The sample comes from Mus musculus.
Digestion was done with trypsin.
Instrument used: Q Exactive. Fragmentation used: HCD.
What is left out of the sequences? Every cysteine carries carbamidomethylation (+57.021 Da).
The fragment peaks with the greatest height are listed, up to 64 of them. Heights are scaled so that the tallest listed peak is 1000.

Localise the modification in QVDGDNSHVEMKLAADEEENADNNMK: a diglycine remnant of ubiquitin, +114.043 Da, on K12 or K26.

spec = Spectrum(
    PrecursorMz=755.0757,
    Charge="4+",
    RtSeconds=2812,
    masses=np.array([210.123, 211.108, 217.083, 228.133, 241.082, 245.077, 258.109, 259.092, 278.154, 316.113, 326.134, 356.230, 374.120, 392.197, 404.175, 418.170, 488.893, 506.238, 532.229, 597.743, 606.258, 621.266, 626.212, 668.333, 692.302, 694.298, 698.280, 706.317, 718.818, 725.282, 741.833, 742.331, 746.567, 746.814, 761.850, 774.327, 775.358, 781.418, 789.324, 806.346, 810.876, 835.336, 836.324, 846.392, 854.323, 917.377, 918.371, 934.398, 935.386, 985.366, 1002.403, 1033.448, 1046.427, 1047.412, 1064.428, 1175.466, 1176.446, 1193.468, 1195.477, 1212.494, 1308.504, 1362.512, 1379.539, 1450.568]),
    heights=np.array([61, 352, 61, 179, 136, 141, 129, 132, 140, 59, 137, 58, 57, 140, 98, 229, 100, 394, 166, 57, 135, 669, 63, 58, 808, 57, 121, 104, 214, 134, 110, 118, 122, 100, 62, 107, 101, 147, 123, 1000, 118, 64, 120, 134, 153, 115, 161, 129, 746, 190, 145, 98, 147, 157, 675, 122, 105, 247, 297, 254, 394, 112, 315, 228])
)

The site that agrees with y5 at 621.266, y6 at 692.302 and y11 at 1308.504 is K12 and not K26. Modification site K12, peptide QVDGDNSHVEMK(+114.04)LAADEEENADNNMK.

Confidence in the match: 99%
Peak labels:
806.346: y7
692.302: y6
935.386: y8
1064.428: y9
621.266: y5
506.238: y4
1308.504: y11
211.108: b2-NH3
1379.539: y12
1195.477: b11-NH3
1212.494: b11
1193.468: y10
418.170: b8-H2O²⁺
1450.568: y13
718.818: b12-H2O²⁺
228.133: b2
532.229: b10-H2O²⁺
918.371: y8-NH3
1047.412: y9-NH3
1046.427: y9-H2O
245.077: internal-DE
278.154: y2
392.197: y3
326.134: b3-NH3
241.082: internal-EE-H2O
846.392: b15-H2O²⁺
259.092: internal-EE
258.109: internal-AAD
934.398: b9-H2O
789.324: y7-NH3
1175.466: y10-H2O
698.280: b7-H2O
836.324: b8-NH3
810.876: b14-H2O²⁺
917.377: y8-H2O
1362.512: y12-NH3
1176.446: y10-NH3
775.358: b13-H2O²⁺
1033.448: y17²⁺
835.336: b8-H2O
210.123: b2-H2O
217.083: internal-DE-CO
316.113: internal-ADE
356.230: internal-K(+114.04)L
597.743: b11-H2O²⁺
374.120: internal-DEE